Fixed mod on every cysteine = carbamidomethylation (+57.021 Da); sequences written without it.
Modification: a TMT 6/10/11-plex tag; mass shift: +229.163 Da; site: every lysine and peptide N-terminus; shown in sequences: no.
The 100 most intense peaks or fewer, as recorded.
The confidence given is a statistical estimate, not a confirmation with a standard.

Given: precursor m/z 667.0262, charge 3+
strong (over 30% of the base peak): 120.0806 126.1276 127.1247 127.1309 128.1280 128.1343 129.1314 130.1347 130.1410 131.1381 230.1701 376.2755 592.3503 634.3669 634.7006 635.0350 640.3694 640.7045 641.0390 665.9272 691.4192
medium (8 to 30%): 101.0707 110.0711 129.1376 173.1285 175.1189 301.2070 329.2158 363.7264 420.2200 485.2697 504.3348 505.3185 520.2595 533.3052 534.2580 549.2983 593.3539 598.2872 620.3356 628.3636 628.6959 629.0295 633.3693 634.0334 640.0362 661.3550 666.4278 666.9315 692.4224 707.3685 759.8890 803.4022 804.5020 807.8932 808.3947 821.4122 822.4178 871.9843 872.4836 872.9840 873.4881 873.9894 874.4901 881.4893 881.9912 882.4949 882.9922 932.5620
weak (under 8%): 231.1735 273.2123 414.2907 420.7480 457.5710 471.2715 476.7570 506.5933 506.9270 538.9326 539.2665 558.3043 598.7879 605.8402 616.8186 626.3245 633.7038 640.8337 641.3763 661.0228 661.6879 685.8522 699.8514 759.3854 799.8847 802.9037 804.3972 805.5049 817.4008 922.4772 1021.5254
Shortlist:
#1 ALSRS(ph)NEQIVSEK (prob. 95%)
Mods: phosphorylation on S5 | Formula: C76[13C]8H146N21[15N]2O30P | Calculated mass: 1998.0553 Da | Precursor error: +0.8 ppm | Share of listed intensity explained: 58% | Cleavages seen: 9 of 12 | Taxon: Rattus norvegicus | Neutral mass: 1998.057 Da | Order not fixed by the main ion series: S3-R4, S5-E7
Marked peaks: 376.2755 y1, 505.3185 y2, 592.3503 y3, 691.4192 y4, 804.5020 y5, 932.5620 y6, 301.2070 b1, 414.2907 b2, 329.2158 b4^2+, 534.2580 b7^2+, 598.2872 b8^2+, 363.7264 b5-98^2+, 420.7480 b6-98^2+, 485.2697 b7-98^2+, 549.2983 b8-98^2+, 605.8402 b9-98^2+, 803.4022 b12-18^2+, 273.2123 a1, 634.3669 precursor-98^3+, 661.0228 precursor-18^3+, 661.3550 precursor-17^3+, 101.0707 Imm-Q, 230.1701 tag ion, 126.1276 reporter ion, 127.1247 reporter ion, 127.1309 reporter ion, 128.1280 reporter ion, 128.1343 reporter ion, 129.1314 reporter ion, 129.1376 reporter ion, 130.1347 reporter ion, 130.1410 reporter ion, 131.1381 reporter ion, 231.1735 tag ion isotope, 593.3539 y3 isotope, 598.7879 b8^2+ isotope, 634.7006 precursor-98^3+ isotope, 635.0350 precursor-98^3+ 2nd isotope, 661.6879 precursor-17^3+ isotope, 692.4224 y4 isotope, 805.5049 y5 isotope

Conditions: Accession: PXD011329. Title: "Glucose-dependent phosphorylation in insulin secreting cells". Taxonomy: Rattus norvegicus. Sample details: strain: INS-1E; material: cell lysate; medium: Krebs-Ringer bicarbonate HEPES buffer; extract: TiO2 phosphopeptide-enriched; multiplexed conditions: high glucose 16.7 mM and low glucose 2.5 mM at 5, 30 and 60 min. Peptides were generated by digestion with trypsin. MS used: LTQ Orbitrap Elite.